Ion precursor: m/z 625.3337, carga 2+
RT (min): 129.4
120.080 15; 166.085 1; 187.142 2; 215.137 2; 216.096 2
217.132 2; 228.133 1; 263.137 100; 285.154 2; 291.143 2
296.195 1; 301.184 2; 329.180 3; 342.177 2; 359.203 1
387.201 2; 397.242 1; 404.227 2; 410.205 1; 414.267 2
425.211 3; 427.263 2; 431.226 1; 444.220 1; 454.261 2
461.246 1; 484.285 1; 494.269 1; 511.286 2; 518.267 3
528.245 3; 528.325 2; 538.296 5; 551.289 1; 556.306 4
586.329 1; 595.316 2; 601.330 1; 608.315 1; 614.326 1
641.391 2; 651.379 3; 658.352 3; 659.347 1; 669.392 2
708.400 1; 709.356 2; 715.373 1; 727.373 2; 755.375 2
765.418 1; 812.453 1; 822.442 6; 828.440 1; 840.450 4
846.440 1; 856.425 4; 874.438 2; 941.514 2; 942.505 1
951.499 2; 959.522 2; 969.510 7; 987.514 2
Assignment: LTGGLGGLGGGFPF
ID confidence: very high
Modified residues: none; Monoisotopic mass: 1248.6503 Da; Intensity explained: 71%; Bond coverage: 7 of 13; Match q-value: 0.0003; Taxon: Blautia producta; Stretches of unproven order: L1-T2, L5-G7
Labelled peaks: 120.080: immonium F, 166.085: y1, 187.142: a2, 215.137: b2, 216.096: int TGG, 228.133: int GGL, 263.137: y2, 285.154: int GGLG, 301.184: a4, 329.180: b4, 410.205: y3, 538.296: b7-H2O, 556.306: b7, 641.391: a8, 651.379: b8-H2O, 669.392: b8, 708.400: b9-H2O, 765.418: b10-H2O, 812.453: a11, 822.442: b11-H2O, 840.450: b11, 959.522: a12, 969.510: b12-H2O, 987.514: b12

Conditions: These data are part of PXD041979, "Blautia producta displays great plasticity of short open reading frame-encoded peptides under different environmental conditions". Organism of origin: Blautia producta ATCC 27340 = DSM 2950. The peptides come from proteins digested with trypsin. Peptide fragmentation: HCD.